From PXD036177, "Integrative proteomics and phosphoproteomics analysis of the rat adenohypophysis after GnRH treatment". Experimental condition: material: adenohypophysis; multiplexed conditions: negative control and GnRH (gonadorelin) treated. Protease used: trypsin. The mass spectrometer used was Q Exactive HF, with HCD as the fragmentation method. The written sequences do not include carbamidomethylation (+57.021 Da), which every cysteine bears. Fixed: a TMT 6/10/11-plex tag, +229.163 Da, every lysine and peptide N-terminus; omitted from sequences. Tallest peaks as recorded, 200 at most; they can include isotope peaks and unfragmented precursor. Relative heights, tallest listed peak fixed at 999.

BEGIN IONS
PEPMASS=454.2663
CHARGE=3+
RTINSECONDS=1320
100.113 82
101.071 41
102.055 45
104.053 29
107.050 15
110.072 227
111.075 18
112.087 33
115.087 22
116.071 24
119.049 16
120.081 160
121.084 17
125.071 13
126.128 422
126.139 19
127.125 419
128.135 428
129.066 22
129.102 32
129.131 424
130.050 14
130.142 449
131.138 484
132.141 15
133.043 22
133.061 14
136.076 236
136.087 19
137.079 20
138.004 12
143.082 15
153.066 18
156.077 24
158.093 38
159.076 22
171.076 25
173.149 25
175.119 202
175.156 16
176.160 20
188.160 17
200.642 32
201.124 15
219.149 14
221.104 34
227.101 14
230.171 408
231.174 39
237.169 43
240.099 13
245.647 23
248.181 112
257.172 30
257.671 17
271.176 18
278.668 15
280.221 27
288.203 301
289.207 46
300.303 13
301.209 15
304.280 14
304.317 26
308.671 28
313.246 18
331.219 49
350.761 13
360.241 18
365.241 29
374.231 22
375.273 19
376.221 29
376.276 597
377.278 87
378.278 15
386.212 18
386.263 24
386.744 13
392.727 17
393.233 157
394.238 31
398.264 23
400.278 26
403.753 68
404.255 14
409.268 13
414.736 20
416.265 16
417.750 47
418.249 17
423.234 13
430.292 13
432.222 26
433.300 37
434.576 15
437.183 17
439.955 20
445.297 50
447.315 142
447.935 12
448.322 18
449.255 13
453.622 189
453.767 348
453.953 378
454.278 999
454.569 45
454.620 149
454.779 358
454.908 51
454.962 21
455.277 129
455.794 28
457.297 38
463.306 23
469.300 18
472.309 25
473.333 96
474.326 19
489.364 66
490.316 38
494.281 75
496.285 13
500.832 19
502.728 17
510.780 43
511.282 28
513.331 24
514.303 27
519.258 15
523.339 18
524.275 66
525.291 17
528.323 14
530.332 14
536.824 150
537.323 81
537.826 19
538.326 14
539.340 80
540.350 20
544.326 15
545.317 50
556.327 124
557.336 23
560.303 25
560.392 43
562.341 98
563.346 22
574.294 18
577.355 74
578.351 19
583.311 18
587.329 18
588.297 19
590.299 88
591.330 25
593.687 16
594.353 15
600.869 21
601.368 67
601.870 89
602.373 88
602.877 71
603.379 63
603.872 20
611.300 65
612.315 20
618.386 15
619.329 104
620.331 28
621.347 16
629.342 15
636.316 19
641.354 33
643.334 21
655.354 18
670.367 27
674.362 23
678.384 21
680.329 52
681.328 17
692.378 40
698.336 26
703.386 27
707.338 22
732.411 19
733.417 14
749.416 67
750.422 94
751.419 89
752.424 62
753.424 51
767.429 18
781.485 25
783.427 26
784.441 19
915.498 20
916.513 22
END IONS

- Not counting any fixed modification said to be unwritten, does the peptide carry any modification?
  No, there is none to report.

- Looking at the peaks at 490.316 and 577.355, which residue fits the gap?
  The distance between the peaks is 87.039, which fits the residue mass of serine (S), 87.032.

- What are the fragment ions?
  m/z 376.276: y(1)
m/z 490.316: y(2)
m/z 577.355: y(3)
m/z 692.378: y(4)
m/z 331.219: b(1)
m/z 556.327: b(3)
m/z 784.441: b(5)
m/z 472.309: y(2)-H2O
m/z 674.362: y(4)-H2O
m/z 915.498: y(6)-H2O
m/z 767.429: b(5)-NH3
m/z 400.278: a(2)
m/z 101.071: immonium Q
m/z 230.171: tag ion
m/z 126.128: reporter ion
m/z 127.125: reporter ion
m/z 128.135: reporter ion
m/z 129.131: reporter ion
m/z 130.142: reporter ion
m/z 131.138: reporter ion
m/z 132.141: reporter ion M+1
m/z 231.174: tag ion M+1
m/z 377.278: y(1) M+1
m/z 557.336: b(3) M+1

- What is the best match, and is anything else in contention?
  TPQIDSNK - 0.99

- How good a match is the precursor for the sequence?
  The m/z calculates to 454.2661, so the error is +0.5 ppm.